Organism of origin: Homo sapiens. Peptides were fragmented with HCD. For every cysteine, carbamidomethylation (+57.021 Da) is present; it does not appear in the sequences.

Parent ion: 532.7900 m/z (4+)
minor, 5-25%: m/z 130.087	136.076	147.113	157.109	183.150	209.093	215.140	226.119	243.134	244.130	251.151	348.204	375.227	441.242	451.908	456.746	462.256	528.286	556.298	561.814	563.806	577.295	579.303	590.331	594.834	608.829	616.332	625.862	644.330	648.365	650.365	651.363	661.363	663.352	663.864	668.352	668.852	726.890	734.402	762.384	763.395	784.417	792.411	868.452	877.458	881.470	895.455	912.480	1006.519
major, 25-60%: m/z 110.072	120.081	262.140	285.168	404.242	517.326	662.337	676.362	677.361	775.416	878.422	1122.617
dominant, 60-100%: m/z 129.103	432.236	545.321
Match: RQFLMSDKPLHLEASLDK
Confidence: confident
Next best: n/a
Formula: C94H154N26O28S
Calculated mass: 2127.1147 Da
Bonds covered: 14 of 17
Source protein: Beta-arrestin-1 (ARRB1, P49407)
Residues: 188-205
Protein's organism: Homo sapiens
Labelled peaks:
110.072,imm H
120.081,imm F
129.103,y_1-H2O
130.087,y_1-NH3
147.113,y_1
215.140,internal LE-CO
243.134,internal LE
244.130,y_2-H2O
251.151,internal LH
262.140,y_2
285.168,b_2
348.204,internal PLH
375.227,y_3
404.242,a_3
432.236,b_3
451.908,b_11+++
456.746,y_8++
462.256,y_4
517.326,a_4
528.286,prec-H2O++++
545.321,b_4
556.298,b_14+++
561.814,y_10++
590.331,internal PLHLE
608.829,b_10++
625.862,y_11++
644.330,y_6-H2O
648.365,a_5
662.337,y_6
668.352,b_11-H2O++
668.852,b_11-NH3++
676.362,b_5
677.361,b_11++
726.890,y_13++
763.395,b_6
775.416,y_7
792.411,y_14++
868.452,b_15-H2O++
877.458,b_15++
878.422,b_7
895.455,y_8-NH3
912.480,y_8
1006.519,b_8
1122.617,y_10